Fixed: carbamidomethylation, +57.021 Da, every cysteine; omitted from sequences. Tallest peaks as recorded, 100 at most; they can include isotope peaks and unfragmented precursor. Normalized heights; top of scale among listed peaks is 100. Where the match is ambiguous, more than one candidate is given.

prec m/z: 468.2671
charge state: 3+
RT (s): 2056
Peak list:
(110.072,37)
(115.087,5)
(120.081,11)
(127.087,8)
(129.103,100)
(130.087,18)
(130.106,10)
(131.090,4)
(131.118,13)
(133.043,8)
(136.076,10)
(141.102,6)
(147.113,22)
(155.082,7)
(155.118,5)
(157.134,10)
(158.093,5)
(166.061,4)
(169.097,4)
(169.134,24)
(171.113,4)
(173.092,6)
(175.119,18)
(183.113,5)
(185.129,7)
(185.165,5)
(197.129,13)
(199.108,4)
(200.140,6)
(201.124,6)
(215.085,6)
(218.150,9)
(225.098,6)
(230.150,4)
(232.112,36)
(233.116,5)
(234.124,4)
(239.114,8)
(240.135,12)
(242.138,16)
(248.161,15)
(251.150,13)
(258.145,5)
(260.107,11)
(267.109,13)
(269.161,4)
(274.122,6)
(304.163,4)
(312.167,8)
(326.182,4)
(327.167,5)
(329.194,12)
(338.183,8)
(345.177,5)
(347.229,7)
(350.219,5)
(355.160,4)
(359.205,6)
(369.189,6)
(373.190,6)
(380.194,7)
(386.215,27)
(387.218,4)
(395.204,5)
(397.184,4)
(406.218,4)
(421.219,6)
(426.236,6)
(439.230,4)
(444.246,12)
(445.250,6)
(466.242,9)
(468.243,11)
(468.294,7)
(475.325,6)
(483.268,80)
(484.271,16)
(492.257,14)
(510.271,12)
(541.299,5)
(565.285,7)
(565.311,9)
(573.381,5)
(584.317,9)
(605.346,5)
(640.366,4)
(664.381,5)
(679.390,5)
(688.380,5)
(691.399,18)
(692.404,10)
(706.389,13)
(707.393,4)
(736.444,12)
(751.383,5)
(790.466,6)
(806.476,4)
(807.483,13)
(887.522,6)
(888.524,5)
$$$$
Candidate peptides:
#1 LSHTAPVLTPGPGR (prob. 0.99)
Formula: C62H103N19O18
Intensity explained: 33%
Bonds covered: 11 of 13
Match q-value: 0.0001
From protein: Ciliary microtubule associated protein 1B (Cimap1b, Q5M8M2)
Position in protein: 93-106
Species: Mus musculus
Annotated peaks: 483.268 = y_5 | 110.072 = imm H | 386.215 = y_4 | 175.119 = y_1 | 242.138 = y_5(2+) | 484.271 = y_5 isotope | 492.257 = b_5-H2O | 706.389 = b_7 | 510.271 = b_5 | 329.194 = y_3 | 584.317 = y_6 | 466.242 = y_5-NH3 | 338.183 = b_3 | 312.167 = y_3-NH3 | 421.219 = b_4-H2O | 369.189 = y_4-NH3 | 201.124 = b_2 | 158.093 = y_1-NH3 | 679.390 = y_7-H2O | 688.380 = b_7-H2O | 183.113 = b_2-H2O | 439.230 = b_4 | 707.393 = b_7 isotope | 397.184 = int(SHTA) | 304.163 = b_6(2+) | 387.218 = y_4 isotope

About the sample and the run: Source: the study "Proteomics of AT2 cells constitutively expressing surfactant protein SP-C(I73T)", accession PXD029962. Source organism: Mus musculus. Conditions of this sample: strain: C57BL/6J; material: isolated lung alveolar type 2 cells; genotype: wild type (WT/CreERT). Proteins were proteolysed with trypsin. Instrument = Q Exactive HF; fragmentation = HCD.